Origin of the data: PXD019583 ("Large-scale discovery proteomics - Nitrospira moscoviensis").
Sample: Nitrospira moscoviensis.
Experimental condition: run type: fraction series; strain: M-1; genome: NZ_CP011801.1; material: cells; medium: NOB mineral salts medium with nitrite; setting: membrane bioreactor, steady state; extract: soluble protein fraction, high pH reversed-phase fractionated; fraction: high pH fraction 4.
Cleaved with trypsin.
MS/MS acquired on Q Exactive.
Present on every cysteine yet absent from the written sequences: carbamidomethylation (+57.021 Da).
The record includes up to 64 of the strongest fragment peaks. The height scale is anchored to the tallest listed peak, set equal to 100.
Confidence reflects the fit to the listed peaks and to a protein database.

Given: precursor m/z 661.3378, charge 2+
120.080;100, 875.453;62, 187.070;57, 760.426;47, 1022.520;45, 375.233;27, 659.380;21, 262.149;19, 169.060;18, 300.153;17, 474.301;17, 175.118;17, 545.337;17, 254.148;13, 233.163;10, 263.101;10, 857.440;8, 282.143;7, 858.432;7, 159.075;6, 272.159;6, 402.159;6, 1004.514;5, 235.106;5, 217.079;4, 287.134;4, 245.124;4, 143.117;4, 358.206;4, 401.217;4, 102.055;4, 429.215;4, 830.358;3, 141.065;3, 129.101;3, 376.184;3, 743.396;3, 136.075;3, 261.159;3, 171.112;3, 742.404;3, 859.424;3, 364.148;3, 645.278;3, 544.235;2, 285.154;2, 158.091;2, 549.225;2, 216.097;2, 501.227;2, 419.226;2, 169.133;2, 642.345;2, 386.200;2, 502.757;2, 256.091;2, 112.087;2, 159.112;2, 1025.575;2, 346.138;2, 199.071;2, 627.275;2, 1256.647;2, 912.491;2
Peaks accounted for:
102.055	a1
112.087	Imm-R-NH3
120.080	Imm-F
143.117	internal GL-CO
158.091	y1-NH3
159.075	a2
169.060	b2-H2O
171.112	internal GL
175.118	y1
187.070	b2
199.071	internal DT-H2O
216.097	internal TN
217.079	internal DT
233.163	internal LF-CO
235.106	internal FD-CO
245.124	y2-NH3
261.159	internal LF
262.149	y2
263.101	internal FD
272.159	a3
282.143	b3-H2O
285.154	internal NAV
287.134	internal TNA
300.153	b3
346.138	internal FDT-H2O
358.206	y3-NH3
364.148	internal FDT
375.233	y3
376.184	internal LFD
386.200	internal TNAV
402.159	internal DTNA
429.215	b4-H2O
474.301	y4
502.757	y9-H2O 2+
544.235	b5-H2O
545.337	y5
645.278	b6-H2O
659.380	y6
743.396	y7-NH3
760.426	y7
830.358	b8-H2O
857.440	y8-H2O
858.432	y8-NH3
875.453	y8
1004.514	y9-H2O
1022.520	y9
Call: EGLFDTNAVLSR
Probability correct: 99%
Other possibilities: none
PTMs: none
Formula: C57H92N16O20
Theoretical neutral mass: 1320.6674 Da
Precursor error: -4.8 ppm
Backbone bonds with an ion: 10 of 11
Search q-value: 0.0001
Source protein: histidine kinase (NITMOv2_0569, A0A0K2G7U8)
Location: 165-176
Order taken from the database: E1-G2